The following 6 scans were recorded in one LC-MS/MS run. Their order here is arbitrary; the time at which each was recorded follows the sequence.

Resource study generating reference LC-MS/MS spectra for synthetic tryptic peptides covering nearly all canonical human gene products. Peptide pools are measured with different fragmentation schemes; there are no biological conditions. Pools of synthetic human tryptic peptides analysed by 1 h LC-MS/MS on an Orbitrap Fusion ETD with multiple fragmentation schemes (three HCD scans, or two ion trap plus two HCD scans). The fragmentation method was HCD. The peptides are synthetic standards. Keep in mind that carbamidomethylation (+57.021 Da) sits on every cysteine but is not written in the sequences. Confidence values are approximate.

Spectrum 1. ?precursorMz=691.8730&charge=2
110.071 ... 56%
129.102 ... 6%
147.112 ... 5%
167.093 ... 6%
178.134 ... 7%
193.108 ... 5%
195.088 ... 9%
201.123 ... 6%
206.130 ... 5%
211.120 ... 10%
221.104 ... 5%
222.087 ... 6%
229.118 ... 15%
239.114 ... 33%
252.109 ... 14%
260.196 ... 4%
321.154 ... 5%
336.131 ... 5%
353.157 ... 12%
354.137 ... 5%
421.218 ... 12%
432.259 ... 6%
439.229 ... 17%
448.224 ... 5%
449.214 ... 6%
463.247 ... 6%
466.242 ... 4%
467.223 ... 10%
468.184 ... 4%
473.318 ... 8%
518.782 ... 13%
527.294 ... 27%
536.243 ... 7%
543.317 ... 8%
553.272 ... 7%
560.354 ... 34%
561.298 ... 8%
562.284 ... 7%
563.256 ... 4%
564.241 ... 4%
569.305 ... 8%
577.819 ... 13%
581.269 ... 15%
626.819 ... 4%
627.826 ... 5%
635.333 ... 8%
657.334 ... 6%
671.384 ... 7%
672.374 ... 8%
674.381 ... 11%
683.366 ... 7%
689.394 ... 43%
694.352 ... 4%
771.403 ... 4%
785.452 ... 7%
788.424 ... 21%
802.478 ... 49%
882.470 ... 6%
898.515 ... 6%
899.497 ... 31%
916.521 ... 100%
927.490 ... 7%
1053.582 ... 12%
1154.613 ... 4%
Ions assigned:
916.521: y8
110.071: imm H
802.478: y7
689.394: y6
560.354: y5
239.114: int. TH
899.497: y8-NH3
527.294: y9(2+)
439.229: a4
229.118: b2
581.269: b5
252.109: int. HN
518.782: y9-NH3(2+)
577.819: y10(2+)
353.157: int. THN
1053.582: y9
211.120: int. TH-CO
467.223: b4
473.318: y4
569.305: y10-NH3(2+)
543.317: y5-NH3
672.374: y6-NH3
635.333: y11(2+)
671.384: y6-H2O
785.452: y7-NH3
562.284: b10(2+)
683.366: p-NH3(2+)
553.272: b10-H2O(2+)
129.102: y1-H2O
201.123: a2
898.515: y8-H2O
449.214: b4-H2O
221.104: int. TH-H2O
147.112: y1
563.256: b5-H2O
564.241: b5-NH3
466.242: int. THNL
260.196: y2
468.184: int. DTHN
626.819: y11-NH3(2+)
694.352: b6
1154.613: y10
Putative IDs:
1. LDTHNLESGRLK | 0.99
RT: 23.1 min

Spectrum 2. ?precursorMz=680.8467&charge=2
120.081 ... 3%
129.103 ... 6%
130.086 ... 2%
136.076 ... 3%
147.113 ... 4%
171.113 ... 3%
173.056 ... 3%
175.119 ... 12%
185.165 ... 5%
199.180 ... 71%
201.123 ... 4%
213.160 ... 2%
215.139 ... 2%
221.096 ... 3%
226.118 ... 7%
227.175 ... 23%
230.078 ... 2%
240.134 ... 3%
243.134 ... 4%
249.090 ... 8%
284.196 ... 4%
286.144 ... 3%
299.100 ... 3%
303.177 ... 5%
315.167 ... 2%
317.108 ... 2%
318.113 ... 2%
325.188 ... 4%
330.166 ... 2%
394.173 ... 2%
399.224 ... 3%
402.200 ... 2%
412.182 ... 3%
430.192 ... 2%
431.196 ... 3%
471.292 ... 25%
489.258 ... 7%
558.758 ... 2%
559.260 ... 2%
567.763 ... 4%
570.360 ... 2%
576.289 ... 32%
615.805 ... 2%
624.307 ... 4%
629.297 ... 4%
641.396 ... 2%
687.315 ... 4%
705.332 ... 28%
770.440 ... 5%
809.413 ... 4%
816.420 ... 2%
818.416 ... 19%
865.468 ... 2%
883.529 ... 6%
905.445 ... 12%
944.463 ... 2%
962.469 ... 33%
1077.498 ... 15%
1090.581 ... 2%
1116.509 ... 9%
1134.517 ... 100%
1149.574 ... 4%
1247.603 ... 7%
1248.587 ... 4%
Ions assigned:
1134.517: y10
199.180: a2
962.469: y8
576.289: y4
705.332: y5
227.175: b2
818.416: y6
1077.498: y9
905.445: y7
175.119: y1
1116.509: y10-H2O
489.258: y3
1247.603: y11
303.177: y2
284.196: b3
624.307: y11(2+)
687.315: y5-H2O
567.763: y10(2+)
201.123: int. SL
243.134: int. LE
171.113: int. LG
399.224: b4
173.056: int. GD
215.139: int. LE-CO
559.260: y4-NH3
944.463: y8-H2O
230.078: int. GDG
330.166: int. SLE
317.108: int. GDGS
558.758: y10-H2O(2+)
Putative IDs:
1. LLGDGSLESWQR | 0.99
RT: 38.7 min

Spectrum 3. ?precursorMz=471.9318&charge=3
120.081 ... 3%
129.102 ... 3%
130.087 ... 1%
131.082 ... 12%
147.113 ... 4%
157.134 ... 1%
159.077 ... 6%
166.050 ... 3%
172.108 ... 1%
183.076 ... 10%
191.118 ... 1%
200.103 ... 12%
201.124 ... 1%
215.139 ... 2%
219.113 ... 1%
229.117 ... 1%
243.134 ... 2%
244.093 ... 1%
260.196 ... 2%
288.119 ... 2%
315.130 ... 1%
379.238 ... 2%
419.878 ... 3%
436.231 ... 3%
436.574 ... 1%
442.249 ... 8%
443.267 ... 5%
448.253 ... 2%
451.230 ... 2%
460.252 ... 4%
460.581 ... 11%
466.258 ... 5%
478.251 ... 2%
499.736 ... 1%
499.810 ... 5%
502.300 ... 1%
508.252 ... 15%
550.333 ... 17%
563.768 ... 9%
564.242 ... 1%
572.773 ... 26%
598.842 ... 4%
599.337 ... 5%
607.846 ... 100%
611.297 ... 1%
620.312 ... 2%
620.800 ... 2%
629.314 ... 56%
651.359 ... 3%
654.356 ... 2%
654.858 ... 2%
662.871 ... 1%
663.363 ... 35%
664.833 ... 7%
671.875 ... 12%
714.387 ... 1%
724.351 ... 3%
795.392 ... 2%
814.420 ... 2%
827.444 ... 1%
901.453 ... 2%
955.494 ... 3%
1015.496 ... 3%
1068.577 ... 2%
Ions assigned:
607.846: y10(2+)
663.363: y11-NH3(2+)
550.333: y9(2+)
200.103: b2
671.875: y11(2+)
183.076: b2-NH3
443.267: y7(2+)
599.337: y10-NH3(2+)
466.258: p-NH3(3+)
499.810: y8(2+)
147.113: y1
598.842: y10-H2O(2+)
129.102: y1-H2O
448.253: y11(3+)
260.196: y2
215.139: int. TL
379.238: y6(2+)
502.300: y4
315.130: b3
662.871: y11-H2O(2+)
172.108: a2
244.093: int. QD
130.087: y1-NH3
Putative IDs:
1. AQDTLQRVNQLK | 0.99
RT: 24.1 min

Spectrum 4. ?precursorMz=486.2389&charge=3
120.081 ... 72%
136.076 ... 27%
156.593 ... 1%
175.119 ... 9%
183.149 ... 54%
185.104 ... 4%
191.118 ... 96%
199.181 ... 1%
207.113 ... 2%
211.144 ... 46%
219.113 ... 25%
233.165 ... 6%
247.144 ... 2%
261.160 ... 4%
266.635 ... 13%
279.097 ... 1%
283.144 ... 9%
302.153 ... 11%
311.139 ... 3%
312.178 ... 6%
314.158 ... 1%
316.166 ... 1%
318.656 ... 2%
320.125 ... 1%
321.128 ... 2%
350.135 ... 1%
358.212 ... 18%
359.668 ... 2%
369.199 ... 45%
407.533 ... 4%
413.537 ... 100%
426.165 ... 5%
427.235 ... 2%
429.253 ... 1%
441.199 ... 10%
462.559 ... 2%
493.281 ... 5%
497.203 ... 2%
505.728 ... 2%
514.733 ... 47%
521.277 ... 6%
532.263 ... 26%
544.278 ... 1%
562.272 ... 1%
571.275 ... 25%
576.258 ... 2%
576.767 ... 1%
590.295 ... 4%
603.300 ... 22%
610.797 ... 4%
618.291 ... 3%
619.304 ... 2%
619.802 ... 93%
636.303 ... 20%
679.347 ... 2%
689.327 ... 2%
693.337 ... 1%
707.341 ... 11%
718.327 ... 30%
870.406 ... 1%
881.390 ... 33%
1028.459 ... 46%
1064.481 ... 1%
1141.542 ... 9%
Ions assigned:
413.537: y10(3+)
191.118: a2
619.802: y10(2+)
120.081: imm F
183.149: int. PL-CO
514.733: y8(2+)
1028.459: y8
211.144: int. PL
369.199: y3
881.390: y7
718.327: y6
136.076: imm Y
532.263: y4
219.113: b2
571.275: y9(2+)
603.300: y5
636.303: int. PLFYD
358.212: int. FPL
266.635: y4(2+)
707.341: int. PLFYDA
302.153: y5(2+)
441.199: y7(2+)
1141.542: y9
175.119: y1
283.144: int. FY-CO
233.165: int. LF-CO
521.277: int. PLFY
312.178: y2
426.165: int. FYD
261.160: int. LF
610.797: y10-H2O(2+)
185.104: y3(2+)
311.139: int. FY
505.728: y8-H2O(2+)
462.559: y11(3+)
359.668: y6(2+)
497.203: int. FYDA
693.337: y11(2+)
156.593: y2(2+)
316.166: b3
350.135: int. YDA
279.097: int. YD
562.272: y9-H2O(2+)
429.253: b4
Putative IDs:
1. AFPLFYDAYGHR | 0.99
RT: 42.6 min

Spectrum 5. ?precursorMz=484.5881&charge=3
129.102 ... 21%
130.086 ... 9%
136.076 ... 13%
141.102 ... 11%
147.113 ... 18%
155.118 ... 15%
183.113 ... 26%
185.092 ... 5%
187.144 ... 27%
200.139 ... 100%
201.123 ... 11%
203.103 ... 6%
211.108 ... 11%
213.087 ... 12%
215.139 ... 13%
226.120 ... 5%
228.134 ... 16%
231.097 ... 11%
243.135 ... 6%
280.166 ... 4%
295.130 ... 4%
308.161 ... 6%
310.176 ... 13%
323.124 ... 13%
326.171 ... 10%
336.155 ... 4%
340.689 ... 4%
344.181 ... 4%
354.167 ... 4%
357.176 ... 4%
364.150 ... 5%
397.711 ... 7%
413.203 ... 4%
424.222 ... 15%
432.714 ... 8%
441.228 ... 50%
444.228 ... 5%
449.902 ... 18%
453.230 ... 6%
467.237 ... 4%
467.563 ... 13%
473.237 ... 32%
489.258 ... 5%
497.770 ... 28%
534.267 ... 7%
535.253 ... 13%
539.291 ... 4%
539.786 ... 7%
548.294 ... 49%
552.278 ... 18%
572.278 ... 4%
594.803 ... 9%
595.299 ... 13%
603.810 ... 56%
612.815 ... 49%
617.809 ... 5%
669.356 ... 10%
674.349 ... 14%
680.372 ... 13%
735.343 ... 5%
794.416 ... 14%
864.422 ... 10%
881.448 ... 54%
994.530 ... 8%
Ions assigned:
200.139: a2
603.810: y10-H2O(2+)
881.448: y7
441.228: y7(2+)
612.815: y10(2+)
548.294: y9(2+)
497.770: y8(2+)
187.144: int. TI-CO
183.113: int. IS-H2O
129.102: y1-H2O
552.278: y4
147.113: y1
228.134: b2
424.222: y3
794.416: y6
215.139: int. TI
310.176: y2
136.076: imm Y
680.372: y5
535.253: y4-NH3
213.087: int. ET-H2O
231.097: int. ET
201.123: int. IS
211.108: b2-NH3
864.422: y7-NH3
326.171: int. LET-H2O
669.356: y11(2+)
130.086: y1-NH3
994.530: y8
432.714: y7-NH3(2+)
534.267: y4-H2O
397.711: y6(2+)
203.103: int. ET-CO
243.135: int. LE
489.258: y8-NH3(2+)
344.181: int. LET
539.291: y9-H2O(2+)
357.176: b3
340.689: y5(2+)
Putative IDs:
1. NLETISNKQNYK | 0.99
RT: 20.1 min

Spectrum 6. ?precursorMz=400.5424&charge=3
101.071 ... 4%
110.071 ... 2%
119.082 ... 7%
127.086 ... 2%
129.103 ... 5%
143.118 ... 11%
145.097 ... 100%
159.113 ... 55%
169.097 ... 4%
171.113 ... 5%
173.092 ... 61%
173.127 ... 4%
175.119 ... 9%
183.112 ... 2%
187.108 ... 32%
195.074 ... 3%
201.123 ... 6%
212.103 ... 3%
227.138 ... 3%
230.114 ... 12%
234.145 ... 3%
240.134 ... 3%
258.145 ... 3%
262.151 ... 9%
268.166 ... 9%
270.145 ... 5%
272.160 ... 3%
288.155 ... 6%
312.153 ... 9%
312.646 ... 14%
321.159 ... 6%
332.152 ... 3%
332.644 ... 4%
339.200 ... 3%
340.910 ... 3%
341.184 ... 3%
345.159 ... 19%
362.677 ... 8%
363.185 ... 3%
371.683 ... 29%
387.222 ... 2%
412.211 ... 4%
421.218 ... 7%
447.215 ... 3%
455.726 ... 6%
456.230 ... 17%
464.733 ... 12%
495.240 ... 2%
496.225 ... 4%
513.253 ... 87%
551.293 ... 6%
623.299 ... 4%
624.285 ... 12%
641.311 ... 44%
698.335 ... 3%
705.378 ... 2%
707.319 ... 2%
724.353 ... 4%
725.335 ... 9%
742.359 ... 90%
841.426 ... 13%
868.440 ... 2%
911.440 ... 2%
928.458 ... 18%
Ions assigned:
145.097: a2
742.359: y7
513.253: y5
173.092: b2
159.113: int. VS-CO
641.311: y6
187.108: int. VS
371.683: y7(2+)
928.458: y9
456.230: y4
312.646: y6-NH3(2+)
841.426: y8
230.114: int. TQ
624.285: y6-NH3
464.733: y9(2+)
143.118: int. AV-CO
262.151: y2
175.119: y1
725.335: y7-NH3
312.153: y6-H2O(2+)
362.677: y7-H2O(2+)
421.218: y8(2+)
288.155: int. SVT
455.726: y9-H2O(2+)
201.123: int. VT
321.159: y6(2+)
171.113: int. AV
270.145: int. SVT-H2O
724.353: y7-H2O
496.225: y5-NH3
173.127: int. VT-CO
101.071: imm Q
623.299: y6-H2O
169.097: int. VS-H2O
412.211: y8-H2O(2+)
272.160: b3
240.134: int. AVS-H2O
341.184: b4-H2O
212.103: int. TQ-H2O
258.145: int. AVS
495.240: y5-H2O
387.222: int. VSVT
183.112: int. VT-H2O
110.071: imm H
911.440: y9-NH3
Putative IDs:
1. TAVSVTQGGHSR | 0.99
RT: 12.7 min